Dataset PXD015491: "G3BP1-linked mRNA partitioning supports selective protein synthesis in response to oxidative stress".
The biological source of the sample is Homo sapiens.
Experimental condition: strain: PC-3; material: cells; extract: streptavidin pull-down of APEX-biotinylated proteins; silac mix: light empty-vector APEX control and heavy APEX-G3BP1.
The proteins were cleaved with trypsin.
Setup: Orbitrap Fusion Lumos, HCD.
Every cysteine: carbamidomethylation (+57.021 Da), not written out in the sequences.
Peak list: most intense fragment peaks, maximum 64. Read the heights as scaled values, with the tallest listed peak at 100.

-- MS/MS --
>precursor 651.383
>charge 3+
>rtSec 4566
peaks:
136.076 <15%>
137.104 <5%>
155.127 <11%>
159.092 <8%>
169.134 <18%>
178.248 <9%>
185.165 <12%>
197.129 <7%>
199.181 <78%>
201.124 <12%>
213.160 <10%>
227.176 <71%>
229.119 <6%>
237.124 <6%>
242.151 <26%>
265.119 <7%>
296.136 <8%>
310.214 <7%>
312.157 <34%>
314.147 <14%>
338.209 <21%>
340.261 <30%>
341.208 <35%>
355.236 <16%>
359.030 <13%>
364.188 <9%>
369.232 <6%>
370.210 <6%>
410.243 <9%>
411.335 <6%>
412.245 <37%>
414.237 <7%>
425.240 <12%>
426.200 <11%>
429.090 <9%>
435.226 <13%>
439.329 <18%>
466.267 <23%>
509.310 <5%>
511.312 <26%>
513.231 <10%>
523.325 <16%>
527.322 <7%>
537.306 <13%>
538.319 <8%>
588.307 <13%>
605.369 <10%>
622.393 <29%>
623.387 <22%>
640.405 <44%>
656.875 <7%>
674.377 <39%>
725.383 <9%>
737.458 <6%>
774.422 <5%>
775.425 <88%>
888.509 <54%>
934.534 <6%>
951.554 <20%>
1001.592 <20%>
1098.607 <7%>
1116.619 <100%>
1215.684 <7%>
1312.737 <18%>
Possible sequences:
1. LLIVSNPVDILTYVAWK(+8) (confidence 0.95)
Modifications: a heavy SILAC label on K17; Theoretical neutral mass: 1951.1274 Da; Matched intensity: 76%; Bonds covered: 14 of 16; Observed mass: 1951.127 Da; Stretches of unproven order: S5-N6
Identified fragments: 1116.619 = y(9)+; 775.425 = y(6)+; 199.181 = a(2)+; 227.176 = b(2)+; 888.509 = y(7)+; 640.405 = b(6)+; 674.377 = y(5)+; 412.245 = y(3)+; 341.208 = y(2)+; 312.157 = internal PVD; 340.261 = b(3)+; 622.393 = b(6)-H2O+; 511.312 = y(4)+; 951.554 = b(9)+; 1001.592 = y(8)+; 1312.737 = y(11)+; 439.329 = b(4)+; 169.134 = internal PV-CO; 136.076 = Imm-Y; 435.226 = internal TYVA; 201.124 = internal DI-CO; 425.240 = internal PVDI; 185.165 = internal IV-CO; 426.200 = internal NPVD; 155.127 = y(1)+; 213.160 = internal IV; 364.188 = internal TYV; 159.092 = Imm-W; 265.119 = internal TY; 656.875 = y(11)++; 414.237 = internal IVSN; 1098.607 = y(9)-H2O+; 1215.684 = y(10)+; 197.129 = internal PV; 237.124 = internal TY-CO; 229.119 = internal DI; 737.458 = b(7)+; 411.335 = a(4)+; 934.534 = b(9)-NH3+